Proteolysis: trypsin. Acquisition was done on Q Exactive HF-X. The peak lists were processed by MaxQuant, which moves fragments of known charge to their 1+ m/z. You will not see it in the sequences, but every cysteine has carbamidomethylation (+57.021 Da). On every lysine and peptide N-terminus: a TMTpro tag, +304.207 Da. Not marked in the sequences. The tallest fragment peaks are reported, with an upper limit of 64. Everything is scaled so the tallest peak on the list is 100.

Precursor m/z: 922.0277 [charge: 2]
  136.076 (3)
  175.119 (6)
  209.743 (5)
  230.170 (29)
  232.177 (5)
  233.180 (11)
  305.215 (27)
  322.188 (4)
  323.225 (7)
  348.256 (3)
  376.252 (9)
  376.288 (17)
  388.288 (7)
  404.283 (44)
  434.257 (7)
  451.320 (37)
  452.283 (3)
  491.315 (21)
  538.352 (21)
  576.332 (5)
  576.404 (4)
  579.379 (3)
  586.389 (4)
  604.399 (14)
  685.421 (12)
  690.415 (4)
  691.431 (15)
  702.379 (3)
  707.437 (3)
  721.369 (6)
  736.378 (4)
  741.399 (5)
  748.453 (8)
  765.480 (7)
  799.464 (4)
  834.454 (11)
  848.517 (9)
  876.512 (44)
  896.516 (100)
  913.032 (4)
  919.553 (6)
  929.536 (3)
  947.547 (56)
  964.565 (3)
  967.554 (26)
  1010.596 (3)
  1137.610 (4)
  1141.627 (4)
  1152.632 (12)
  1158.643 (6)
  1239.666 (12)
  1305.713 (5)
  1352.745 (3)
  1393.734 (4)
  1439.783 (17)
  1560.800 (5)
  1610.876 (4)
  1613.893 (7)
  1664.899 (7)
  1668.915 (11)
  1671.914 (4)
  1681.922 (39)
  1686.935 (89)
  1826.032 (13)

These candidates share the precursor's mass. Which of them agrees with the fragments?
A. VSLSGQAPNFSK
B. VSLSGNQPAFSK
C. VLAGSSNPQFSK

Option A. b and y ions matched: 19 for A, 14 for B and 7 for C.

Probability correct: 99%
Fragment matches: 451.320 (y(1) +K); 538.352 (y(2) +S); 685.421 (y(3) +F); 799.464 (y(4) +N); 896.516 (y(5) +P); 967.554 (y(6) +A); 1152.632 (y(8) +GQ); 1239.666 (y(9) +S); 1352.745 (y(10) +L); 1439.783 (y(11) +S); 404.283 (b(1) +V); 491.315 (b(2) +S); 604.399 (b(3) +L); 691.431 (b(4) +S); 748.453 (b(5) +G); 876.512 (b(6) +Q); 947.547 (b(7) +A); 1158.643 (b(9) +PN); 1305.713 (b(10) +F); 586.389 (b(3)-H2O); 929.536 (b(7)-H2O); 1141.627 (b(9)-NH3); 376.288 (a(1)); 576.404 (a(3)); 848.517 (a(6)); 919.553 (a(7)); 913.032 (precursor-H2O++); 305.215 (cleaved tag)